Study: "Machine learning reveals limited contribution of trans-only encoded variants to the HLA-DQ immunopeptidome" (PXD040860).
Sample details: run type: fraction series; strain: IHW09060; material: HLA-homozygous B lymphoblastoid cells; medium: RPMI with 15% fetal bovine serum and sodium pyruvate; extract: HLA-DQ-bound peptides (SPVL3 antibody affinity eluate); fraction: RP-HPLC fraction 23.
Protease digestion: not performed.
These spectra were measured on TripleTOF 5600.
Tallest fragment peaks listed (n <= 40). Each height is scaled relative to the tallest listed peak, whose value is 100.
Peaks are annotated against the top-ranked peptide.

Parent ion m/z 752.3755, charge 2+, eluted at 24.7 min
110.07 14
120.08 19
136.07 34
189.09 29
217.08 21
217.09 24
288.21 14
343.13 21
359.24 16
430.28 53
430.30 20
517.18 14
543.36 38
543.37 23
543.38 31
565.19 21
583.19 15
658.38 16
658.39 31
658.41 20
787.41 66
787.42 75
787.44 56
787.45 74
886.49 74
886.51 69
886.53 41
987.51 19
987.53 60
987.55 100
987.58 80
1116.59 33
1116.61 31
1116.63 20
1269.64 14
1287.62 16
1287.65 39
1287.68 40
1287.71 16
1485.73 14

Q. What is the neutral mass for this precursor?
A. Computed: 1502.736 Da. Method: (m/z − 1.00728) × 2.

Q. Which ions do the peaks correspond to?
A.
| m/z | ion |
|---|---|
| 189.09 | a2 |
| 217.08 | b2 |
| 288.21 | y2 |
| 359.24 | y3 |
| 430.28 | y4 |
| 517.18 | b5 |
| 543.36 | y5 |
| 658.39 | y6 |
| 787.42 | y7 |
| 886.49 | y8 |
| 987.55 | y9 |
| 1116.59 | y10 |
| 1269.64 | y12-H2O |
| 1287.65 | y12 |

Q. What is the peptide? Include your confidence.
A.
  SEGNETVEDIAARL [almost certain, 99%]

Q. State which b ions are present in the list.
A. b2 and b5.

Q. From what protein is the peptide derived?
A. Sodium/potassium-transporting ATPase subunit alpha-1 (ATP1A1, P05023), residues 635 to 648 (not unique: other genes encoding it, 2).

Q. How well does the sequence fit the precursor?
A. Theoretical m/z 752.3679; mass error +10.1 ppm.